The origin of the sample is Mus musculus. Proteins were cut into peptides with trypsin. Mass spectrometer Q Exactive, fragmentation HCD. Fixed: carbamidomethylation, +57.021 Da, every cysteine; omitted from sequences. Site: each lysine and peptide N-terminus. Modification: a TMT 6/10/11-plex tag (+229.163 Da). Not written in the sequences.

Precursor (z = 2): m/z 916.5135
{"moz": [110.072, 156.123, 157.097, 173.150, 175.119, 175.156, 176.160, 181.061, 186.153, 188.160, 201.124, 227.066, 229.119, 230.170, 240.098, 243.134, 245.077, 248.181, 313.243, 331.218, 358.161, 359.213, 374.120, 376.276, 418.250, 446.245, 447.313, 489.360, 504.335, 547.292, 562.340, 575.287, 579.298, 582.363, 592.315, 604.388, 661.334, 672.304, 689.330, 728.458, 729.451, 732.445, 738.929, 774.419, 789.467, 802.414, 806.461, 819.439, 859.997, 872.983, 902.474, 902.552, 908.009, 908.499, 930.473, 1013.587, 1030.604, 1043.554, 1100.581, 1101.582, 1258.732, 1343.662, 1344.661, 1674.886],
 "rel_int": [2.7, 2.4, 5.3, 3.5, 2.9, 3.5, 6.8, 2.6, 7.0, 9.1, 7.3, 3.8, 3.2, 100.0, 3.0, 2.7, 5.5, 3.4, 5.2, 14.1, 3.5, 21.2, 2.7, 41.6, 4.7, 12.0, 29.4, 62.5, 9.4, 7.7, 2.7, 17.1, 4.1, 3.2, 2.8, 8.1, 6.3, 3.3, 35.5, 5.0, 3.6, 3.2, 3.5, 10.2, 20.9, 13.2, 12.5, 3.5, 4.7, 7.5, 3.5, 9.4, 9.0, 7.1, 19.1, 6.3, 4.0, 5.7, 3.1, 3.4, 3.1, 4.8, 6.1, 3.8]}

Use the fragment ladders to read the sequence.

The precursor appears at m/z 916.5135 with charge 2+; its neutral mass is 1831.012 Da.

y ions, from the C-terminus, starting at water plus a proton (19.018):
y1 376.276: +357.258 = K(+229.16)
y2 489.360: +113.084 = L/I
y3 604.388: +115.028 = D
y4 732.445: +128.057 = Q
y5 789.467: +57.022 = G
y6 902.552: +113.085 = L/I
y7 1030.604: +128.052 = Q
From: last y ion; to: whole peptide (MH+); difference: 801.42 = a gap that this step does not resolve

b ladder as read from the N-terminus, with a proton (1.007) as the base:
b1 359.213: +358.206 = E with the terminal +229.16
b2 446.245: +87.032 = S
b3 575.287: +129.042 = E
b4 689.330: +114.043 = N
b5 802.414: +113.084 = L/I
b6 930.473: +128.059 = Q
b7 1043.554: +113.081 = L/I
b8 1100.581: +57.027 = G
b10 1343.662: +243.081 = a gap that could be D + Q, or E + N, or G + W
What remains between the final b ion and the whole peptide (MH+, less water)? 470.35 = a gap that could be K(+229.16) + L/I

Assigned peptide ESENIQLGQDLK, theoretical mass 1831.009 Da. The masses do not tell L from I, so that choice is not read from the ladders.

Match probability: 0.99
Fragment matches:
tag ion 230.170
y2 489.360
y1 376.276
b4 689.330
b1 359.213
y5 789.467
b6 930.473
b3 575.287
a1 331.218
b5 802.414
b2 446.245
a5 774.419
y6 902.552
y3 604.388
a3 547.292
int DL-CO 201.124
y7-NH3 1013.587
a4 661.334
b10 M+1 1344.661
b7 1043.554
b10 1343.662
a2 418.250
y7 1030.604
a6 902.474
b8 M+1 1101.582
b4-NH3 672.304
y4 732.445
int DL 229.119
b8 1100.581